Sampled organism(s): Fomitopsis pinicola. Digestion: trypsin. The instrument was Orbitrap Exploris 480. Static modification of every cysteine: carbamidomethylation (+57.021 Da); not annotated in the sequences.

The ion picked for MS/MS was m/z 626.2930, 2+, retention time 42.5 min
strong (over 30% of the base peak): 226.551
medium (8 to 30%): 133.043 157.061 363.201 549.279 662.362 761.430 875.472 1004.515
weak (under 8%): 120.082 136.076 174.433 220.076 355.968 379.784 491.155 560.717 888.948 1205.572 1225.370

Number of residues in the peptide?
Its length is 10 residues.

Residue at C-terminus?
R, arginine.

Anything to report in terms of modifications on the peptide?
No.

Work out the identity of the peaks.
363.201 -> y3; 549.279 -> y4; 662.362 -> y5; 761.430 -> y6; 875.472 -> y7; 1004.515 -> y8; 491.155 -> b4; 133.043 -> a1; 220.076 -> a2

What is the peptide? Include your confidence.
CSENVIWSTR
Probability: 99%
Also possible: nothing close

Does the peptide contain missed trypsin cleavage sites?
No site was missed.

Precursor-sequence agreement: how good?
Theory gives m/z 626.2930; the error is then +0.1 ppm.

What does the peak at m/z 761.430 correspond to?
The signal at m/z 761.430 is annotated y6: the last 6 residues (VIWSTR), charge 1+.